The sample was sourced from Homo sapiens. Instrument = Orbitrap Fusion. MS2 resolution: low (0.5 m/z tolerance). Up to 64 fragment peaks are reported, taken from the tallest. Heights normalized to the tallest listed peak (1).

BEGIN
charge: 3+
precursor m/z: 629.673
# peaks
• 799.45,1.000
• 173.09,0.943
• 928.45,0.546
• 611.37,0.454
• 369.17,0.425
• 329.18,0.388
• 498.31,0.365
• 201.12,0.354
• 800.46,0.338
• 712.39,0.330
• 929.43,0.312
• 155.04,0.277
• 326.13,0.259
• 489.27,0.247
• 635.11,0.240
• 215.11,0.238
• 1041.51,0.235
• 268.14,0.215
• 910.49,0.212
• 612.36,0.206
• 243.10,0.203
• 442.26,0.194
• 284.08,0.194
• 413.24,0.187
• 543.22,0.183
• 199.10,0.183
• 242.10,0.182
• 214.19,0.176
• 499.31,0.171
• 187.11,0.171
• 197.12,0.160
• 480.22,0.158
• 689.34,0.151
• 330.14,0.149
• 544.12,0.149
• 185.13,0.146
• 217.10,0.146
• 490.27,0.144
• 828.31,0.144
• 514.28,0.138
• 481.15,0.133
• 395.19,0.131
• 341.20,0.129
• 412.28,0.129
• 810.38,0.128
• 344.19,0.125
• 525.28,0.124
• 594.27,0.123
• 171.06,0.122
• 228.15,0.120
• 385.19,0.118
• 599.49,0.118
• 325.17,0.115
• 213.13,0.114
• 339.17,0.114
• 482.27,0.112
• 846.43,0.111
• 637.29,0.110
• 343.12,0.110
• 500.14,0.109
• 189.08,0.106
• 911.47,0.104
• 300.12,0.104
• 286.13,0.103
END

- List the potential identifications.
  - TVQLTSSELESTLETLK(+8)	99%

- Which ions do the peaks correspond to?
  155.04 (y1) | 268.14 (y2) | 369.17 (y3) | 185.13 (y3^2) | 498.31 (y4) | 611.37 (y5) | 712.39 (y6) | 799.45 (y7) | 928.45 (y8) | 1041.51 (y9) | 201.12 (b2) | 329.18 (b3) | 442.26 (b4) | 543.22 (b5) | 846.43 (b8) | 810.38 (b15^2) | 525.28 (b5-H2O) | 173.09 (a2) | 689.34 (a7) | 480.22 (b9^2 or y4-H2O) | 612.36 (y5+i) | 800.46 (y7+i) | 929.43 (y8+i)

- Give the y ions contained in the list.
  y1, y2, y3, y4, y5, y6, y7, y8 and y9.

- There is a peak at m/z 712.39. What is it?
  Ion: y6. m/z: 712.39. Corresponds to the last 6 residues (TLETLK), charge 1+.

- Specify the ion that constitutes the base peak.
  m/z 799.45 is assigned as y7, that is, the last 7 residues (STLETLK), charge 1+.

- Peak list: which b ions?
  b2, b3, b4, b5, b8 and b15.